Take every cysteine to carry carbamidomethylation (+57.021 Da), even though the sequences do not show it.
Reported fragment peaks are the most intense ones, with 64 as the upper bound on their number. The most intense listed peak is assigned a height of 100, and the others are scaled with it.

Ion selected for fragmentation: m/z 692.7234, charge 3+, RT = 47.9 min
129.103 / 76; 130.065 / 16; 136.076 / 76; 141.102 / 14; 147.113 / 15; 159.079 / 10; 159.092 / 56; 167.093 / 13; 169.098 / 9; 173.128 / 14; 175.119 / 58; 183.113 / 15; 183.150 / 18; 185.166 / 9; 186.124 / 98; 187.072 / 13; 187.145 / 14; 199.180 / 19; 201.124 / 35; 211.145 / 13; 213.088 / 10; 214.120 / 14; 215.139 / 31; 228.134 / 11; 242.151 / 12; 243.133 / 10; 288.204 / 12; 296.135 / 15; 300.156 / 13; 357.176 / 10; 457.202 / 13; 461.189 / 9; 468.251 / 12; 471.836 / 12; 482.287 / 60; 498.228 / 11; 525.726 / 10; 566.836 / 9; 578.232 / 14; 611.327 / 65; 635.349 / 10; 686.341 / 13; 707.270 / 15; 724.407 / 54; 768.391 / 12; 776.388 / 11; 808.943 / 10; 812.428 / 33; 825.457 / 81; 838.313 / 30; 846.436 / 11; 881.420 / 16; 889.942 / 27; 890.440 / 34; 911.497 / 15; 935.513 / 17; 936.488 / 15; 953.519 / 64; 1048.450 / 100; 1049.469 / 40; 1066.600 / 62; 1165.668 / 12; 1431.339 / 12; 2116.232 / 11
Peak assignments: y1 (175.119); y2 (288.204); y4 (482.287); y5 (611.327); y6 (724.407); y7 (825.457); y8 (953.519); y9 (1066.600); y10 (1165.668); b2 (214.120); b4 (457.202); b7 (812.428); b8 (911.497); y8-H2O (935.513); y8-NH3 (936.488); y8-H2O++ (468.251); a2 (186.124); int. EG-CO (159.079); int. EG (187.072); int. TL-CO (187.145); int. TL (215.139); int. VQ (228.134); int. LQ (242.151); int. LE (243.133); int. LEG (300.156); int. QDI (357.176)
ID: NVQDIKNVVLQTLEGHLR (0.99)
Modified residues: none | Theoretical neutral mass: 2075.1487 Da | From protein: Flotillin-2 (FLOT2, Q14254) | Protein positions: 95-112

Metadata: Organism of origin: Homo sapiens. Sample conditions: material: lens fiber cells; extract: urea-insoluble fraction. Digestion of the proteins employed trypsin. Fragment spectra were generated by HCD and measured on Q Exactive.